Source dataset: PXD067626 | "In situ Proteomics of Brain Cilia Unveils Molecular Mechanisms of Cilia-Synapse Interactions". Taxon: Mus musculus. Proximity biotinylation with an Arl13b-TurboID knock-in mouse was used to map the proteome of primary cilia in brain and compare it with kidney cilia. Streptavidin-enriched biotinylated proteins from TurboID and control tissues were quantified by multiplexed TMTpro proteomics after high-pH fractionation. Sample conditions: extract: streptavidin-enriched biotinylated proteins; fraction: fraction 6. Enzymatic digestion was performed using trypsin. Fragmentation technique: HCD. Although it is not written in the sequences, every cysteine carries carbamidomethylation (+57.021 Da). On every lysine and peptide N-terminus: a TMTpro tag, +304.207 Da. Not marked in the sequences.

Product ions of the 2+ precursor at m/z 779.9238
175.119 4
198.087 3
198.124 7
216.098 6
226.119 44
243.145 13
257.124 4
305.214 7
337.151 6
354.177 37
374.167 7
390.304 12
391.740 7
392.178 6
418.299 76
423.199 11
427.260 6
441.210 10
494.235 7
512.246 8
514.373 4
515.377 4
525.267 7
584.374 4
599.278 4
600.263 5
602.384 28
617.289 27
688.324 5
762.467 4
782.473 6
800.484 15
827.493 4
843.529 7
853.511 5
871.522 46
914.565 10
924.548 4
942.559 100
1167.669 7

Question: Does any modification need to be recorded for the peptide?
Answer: No, none.

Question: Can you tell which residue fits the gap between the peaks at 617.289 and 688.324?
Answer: The gap equals 71.035 and corresponds to alanine (A), which has a residue mass of 71.037.

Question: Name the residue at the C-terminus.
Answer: Serine, symbol S.

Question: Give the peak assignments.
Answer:
392.178 → y4
617.289 → y6
688.324 → y7
418.299 → b1
602.384 → b3
800.484 → b5
871.522 → b6
942.559 → b7
1167.669 → b9
374.167 → y4-H2O
599.278 → y6-H2O
600.263 → y6-NH3
584.374 → b3-H2O
782.473 → b5-H2O
853.511 → b6-H2O
924.548 → b7-H2O
390.304 → a1
843.529 → a6
914.565 → a7
198.087 → int QS-H2O
198.124 → int PQ-CO
216.098 → int QS
226.119 → int PQ
257.124 → int QQ
354.177 → int PQQ
441.210 → int PQQS
512.246 → int PQQSA
525.267 → int PSPTAA
305.214 → cleaved tag

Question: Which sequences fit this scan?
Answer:
#1 LPSPTAAPQQSAS	0.99